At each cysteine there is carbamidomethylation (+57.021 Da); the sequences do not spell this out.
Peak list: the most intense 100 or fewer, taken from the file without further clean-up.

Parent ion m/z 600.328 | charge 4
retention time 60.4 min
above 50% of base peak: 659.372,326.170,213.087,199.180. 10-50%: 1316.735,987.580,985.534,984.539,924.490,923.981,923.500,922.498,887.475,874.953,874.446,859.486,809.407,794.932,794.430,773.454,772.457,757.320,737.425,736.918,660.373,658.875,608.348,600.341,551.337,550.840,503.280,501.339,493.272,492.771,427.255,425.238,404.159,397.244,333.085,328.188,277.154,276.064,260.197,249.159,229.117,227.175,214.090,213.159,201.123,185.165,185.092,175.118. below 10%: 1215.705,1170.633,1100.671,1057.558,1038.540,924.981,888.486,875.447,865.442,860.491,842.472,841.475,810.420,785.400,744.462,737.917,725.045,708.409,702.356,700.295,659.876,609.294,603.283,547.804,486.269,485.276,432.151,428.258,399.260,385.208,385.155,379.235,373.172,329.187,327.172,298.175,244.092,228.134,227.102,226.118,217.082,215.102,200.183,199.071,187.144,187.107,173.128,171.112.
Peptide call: LLPDLVCDGVTDLKDKDQLLK, firm, 99%
Modified residues: only the fixed ones
Elemental formula: C105H180N26O35S
Calculated mass: 2397.2825 Da
Explained intensity: 49%
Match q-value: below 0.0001
Protein: CCT-theta (PTTT1_LOCUS34590, A0A8J9S9C1)
Taxon: Phaeodactylum tricornutum
Measured neutral mass: 2397.283 Da
What each peak is: 260.197 [y2], 187.144 [y3 2+], 501.339 [y4], 744.462 [y6], 859.486 [y7], 987.580 [y8], 1100.671 [y9], 550.840 [y9 2+], 1215.705 [y10], 608.348 [y10 2+], 1316.735 [y11], 658.875 [y11 2+], 708.409 [y12 2+], 736.918 [y13 2+], 794.430 [y14 2+], 874.446 [y15 2+], 923.981 [y16 2+], 227.175 [b2], 841.475 [y7-H2O], 865.442 [y15-H2O 2+], 199.180 [a2], 326.170 [internal LPD], 328.188 [internal DLV], 333.085 [internal CDG], 373.172 [internal DGVT], 425.238 [internal PDLV], 432.151 [internal VCDG], 700.295 [internal PDLVCD], 200.183 [a2 13C], 327.172 [internal LPD 13C], 551.337 [y9 2+ 13C], 659.372 [y11 2+ 13C], 659.876 [y11 2+ 13C2], 737.425 [y13 2+ 13C], 794.932 [y14 2+ 13C], 842.472 [y7-H2O 13C], 860.491 [y7 13C], 874.953 [y15 2+ 13C], 875.447 [y15 2+ 13C2], 924.490 [y16 2+ 13C]

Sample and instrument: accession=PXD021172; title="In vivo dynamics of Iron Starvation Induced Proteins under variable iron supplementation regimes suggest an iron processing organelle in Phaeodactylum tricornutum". Taxon: Phaeodactylum tricornutum. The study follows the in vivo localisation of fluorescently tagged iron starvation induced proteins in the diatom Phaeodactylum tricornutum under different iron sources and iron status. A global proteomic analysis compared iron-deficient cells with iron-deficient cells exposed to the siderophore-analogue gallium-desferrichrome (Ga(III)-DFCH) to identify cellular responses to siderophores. The sample: material: cells. The protease here was trypsin. Spectra were acquired on Q Exactive Plus.